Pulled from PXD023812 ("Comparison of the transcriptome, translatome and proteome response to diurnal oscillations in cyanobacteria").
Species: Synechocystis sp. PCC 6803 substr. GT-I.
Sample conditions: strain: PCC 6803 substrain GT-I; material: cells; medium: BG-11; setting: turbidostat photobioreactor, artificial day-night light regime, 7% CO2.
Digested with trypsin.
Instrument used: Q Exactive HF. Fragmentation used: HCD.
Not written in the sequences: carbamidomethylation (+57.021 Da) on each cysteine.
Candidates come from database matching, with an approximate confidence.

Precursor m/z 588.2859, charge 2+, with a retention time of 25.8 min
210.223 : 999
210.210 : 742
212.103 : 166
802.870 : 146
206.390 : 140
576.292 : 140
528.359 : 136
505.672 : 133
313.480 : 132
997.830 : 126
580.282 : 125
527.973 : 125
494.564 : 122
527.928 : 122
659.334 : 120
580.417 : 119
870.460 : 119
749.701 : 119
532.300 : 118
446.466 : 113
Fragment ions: 212.103 b(2), 576.292 y(5), 659.334 y(6)-CH4SO
Possible identities:
1) NPAAVM(+15.99)GNMVR: 60%
Neutral mass: 1174.557 Da